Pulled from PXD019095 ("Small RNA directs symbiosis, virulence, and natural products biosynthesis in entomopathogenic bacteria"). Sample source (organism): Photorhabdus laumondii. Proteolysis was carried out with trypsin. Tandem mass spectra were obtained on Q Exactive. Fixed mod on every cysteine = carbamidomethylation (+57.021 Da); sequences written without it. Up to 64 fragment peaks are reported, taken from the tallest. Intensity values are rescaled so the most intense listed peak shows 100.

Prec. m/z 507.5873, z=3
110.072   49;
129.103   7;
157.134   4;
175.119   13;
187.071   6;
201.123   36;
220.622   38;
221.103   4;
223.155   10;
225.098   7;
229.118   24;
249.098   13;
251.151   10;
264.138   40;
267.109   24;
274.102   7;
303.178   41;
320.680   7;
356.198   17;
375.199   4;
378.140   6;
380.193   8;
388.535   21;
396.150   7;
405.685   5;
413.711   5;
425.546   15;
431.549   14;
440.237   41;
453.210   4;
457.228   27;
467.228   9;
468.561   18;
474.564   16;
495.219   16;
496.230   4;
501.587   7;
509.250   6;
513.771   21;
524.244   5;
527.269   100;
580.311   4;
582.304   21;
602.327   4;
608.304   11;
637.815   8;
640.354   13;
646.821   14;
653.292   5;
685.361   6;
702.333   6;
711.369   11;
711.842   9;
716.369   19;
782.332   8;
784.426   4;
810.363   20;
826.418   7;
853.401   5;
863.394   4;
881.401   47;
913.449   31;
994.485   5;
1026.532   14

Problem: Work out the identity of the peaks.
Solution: 175.119 y1, 303.178 y3, 440.237 y4, 220.622 y4^2, 527.269 y5, 264.138 y5^2, 640.354 y6, 320.680 y6^2, 356.198 y7^2, 826.418 y8, 413.711 y8^2, 913.449 y9, 457.228 y9^2, 1026.532 y10, 513.771 y10^2, 582.304 y11^2, 388.535 y11^3, 646.821 y12^2, 431.549 y12^3, 474.564 y13^3, 229.118 b2, 495.219 b4, 608.304 b5, 810.363 b7, 405.685 b7^2, 881.401 b8, 994.485 b9, 637.815 y12-H2O^2, 702.333 y13-H2O^2, 863.394 b8-H2O, 201.123 a2, 467.228 a4, 580.311 a5, 853.401 a8, 501.587 precursor-H2O^3, 187.071 internal-DA, 223.155 internal-HI-CO, 225.098 internal-SH, 249.098 internal-EH-H2O, 251.151 internal-HI, 267.109 internal-EH, 274.102 internal-SDA, 378.140 internal-EEH-H2O, 380.193 internal-EHI, 396.150 internal-EEH, 453.210 internal-HISD, 110.072 immonium H, 496.230 b4 iso1

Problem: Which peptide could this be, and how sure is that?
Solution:
#1 VEEHISDAISHGAR (confidence 0.99)